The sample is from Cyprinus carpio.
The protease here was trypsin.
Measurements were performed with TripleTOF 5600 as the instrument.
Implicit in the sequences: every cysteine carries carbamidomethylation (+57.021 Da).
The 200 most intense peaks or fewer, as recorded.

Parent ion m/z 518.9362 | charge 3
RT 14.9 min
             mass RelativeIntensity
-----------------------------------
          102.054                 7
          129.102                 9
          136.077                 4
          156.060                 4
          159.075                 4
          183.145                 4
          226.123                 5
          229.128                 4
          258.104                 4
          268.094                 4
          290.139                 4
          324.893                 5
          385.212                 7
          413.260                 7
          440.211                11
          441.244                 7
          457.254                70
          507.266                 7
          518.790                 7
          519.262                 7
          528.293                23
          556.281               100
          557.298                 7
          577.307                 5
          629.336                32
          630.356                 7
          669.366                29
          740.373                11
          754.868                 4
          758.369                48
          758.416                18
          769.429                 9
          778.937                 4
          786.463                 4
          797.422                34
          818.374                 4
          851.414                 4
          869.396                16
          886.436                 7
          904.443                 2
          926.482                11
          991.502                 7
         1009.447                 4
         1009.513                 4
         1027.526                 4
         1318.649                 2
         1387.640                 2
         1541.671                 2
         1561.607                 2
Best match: ARGGVDLQETAPQGR - 0.90
Mods: none
Formula: C63H107N23O23
Calculated mass: 1553.7910 Da
Mass error: -2.7 ppm
Precursor neutral mass: 1553.787 Da
Peak identities:
102.054 → Imm-E
229.128 → y4^2+
457.254 → y4
528.293 → y5
556.281 → b6
629.336 → y6
669.366 → b7
740.373 → y7-H2O
758.369 → y7
769.429 → a8
797.422 → b8
869.396 → y8-NH3
886.436 → y8
926.482 → b9
1009.513 → b10-H2O
1027.526 → b10